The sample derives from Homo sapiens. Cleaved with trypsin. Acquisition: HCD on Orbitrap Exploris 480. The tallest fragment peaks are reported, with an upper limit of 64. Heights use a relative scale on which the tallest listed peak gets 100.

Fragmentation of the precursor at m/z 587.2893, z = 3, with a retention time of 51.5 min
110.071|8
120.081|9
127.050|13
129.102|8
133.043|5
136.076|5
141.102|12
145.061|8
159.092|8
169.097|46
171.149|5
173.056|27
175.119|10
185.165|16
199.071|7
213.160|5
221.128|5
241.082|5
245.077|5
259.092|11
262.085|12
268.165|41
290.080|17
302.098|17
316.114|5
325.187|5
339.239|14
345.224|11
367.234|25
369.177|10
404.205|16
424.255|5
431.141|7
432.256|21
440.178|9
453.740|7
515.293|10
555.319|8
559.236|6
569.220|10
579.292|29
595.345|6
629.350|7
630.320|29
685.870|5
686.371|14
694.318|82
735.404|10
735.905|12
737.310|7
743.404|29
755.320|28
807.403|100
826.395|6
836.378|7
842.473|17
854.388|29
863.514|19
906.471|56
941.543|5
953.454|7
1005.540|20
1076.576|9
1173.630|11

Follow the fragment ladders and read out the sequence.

The precursor at m/z 587.2893 with charge 3+ has a neutral mass of 1758.846 Da.

For the y series, read from the C-terminus and start from water plus a proton (19.018):
y1 175.119: +156.101 = R
y3 345.224: +170.105 = a gap that may be A + V, or G + L/I (this step gives no order)
y4 432.256: +87.032 = S
y5 579.292: +147.036 = M(+15.99)
y6 694.318: +115.026 = D
y7 807.403: +113.085 = L/I
y8 906.471: +99.068 = V
y9 1005.540: +99.069 = V
y10 1076.576: +71.036 = A
y11 1173.630: +97.054 = P
MH+ - last y ion: 586.22 = residues left unassigned

The b series is read from the N-terminus and starts from a proton (1.007):
b2 173.056: +172.049 = a gap that may be D + G (this step gives no order)
b3 302.098: +129.042 = E
b4 431.141: +129.043 = E
b? 755.320: +324.179 = residues left unassigned
b? 854.388: +99.068 = V
b? 953.454: +99.066 = V

Joining the ladders at b 431.141 and y 1173.630: 156.09 = a gap that may be R, or G + V (this step gives no order)

What the steps support is [gap 172.049]EE[gap 156.09]PAVVLDM(+15.99)S[gap 170.105]R; they leave the rest open. Each L may be isoleucine.

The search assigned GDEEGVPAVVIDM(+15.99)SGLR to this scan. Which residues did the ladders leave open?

172.049 = GD (calculated 172.048)
156.09 = GV (calculated 156.090)
170.105 = GL (calculated 170.106)
The peptide's calculated mass is 1758.846 Da.

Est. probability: 0.99
Assignments:
807.403,y7
694.318,y6
906.471,y8
169.097,int PA
268.165,int VPA
743.404,y7-CH4SO
579.292,y5
854.388,b9
630.320,y6-CH4SO
755.320,b8
173.056,b2
367.234,int VPAV
432.256,y4
1005.540,y9
302.098,b3
842.473,y8-CH4SO
185.165,int VI-CO
404.205,y7^2
141.102,int PA-CO
345.224,y3
1173.630,y11
259.092,int EE
175.119,y1
569.220,b6-H2O
515.293,y5-CH4SO
1076.576,y10
145.061,a2
836.378,b9-H2O
453.740,y8^2
953.454,b10
431.141,b4
737.310,b8-H2O
826.395,a9
595.345,int PAVVID
325.187,int GVPA
241.082,int EE-H2O
245.077,int DE
941.543,y9-CH4SO
316.114,int EEG
213.160,int VI